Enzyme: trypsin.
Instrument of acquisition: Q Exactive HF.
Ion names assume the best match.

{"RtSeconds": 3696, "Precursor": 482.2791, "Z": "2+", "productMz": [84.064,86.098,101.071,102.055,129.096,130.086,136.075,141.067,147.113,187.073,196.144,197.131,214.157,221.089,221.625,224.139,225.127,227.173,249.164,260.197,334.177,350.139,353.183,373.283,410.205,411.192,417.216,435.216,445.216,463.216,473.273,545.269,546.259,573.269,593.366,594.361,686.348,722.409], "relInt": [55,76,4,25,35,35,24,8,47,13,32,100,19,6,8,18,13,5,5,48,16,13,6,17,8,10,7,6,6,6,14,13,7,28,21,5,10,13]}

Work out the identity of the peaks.
imm(L/I) 86.10
y2 260.20
y1 147.11
y1-17 130.09
b5-18 573.27
imm(E) 102.06
imm(Y) 136.08
y5 593.37
a2 214.16
b2-18 224.14
y3 373.28
internal GYL 334.18
prec-18^2+ 473.27
internal EG 187.07
y6 722.41
b4-17 411.19
b6-18 686.35
b4-18 410.21
b3-18 353.18
internal LEGY 463.22
a1 101.07

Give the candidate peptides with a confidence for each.
QLEGYLLK
Confidence: 99%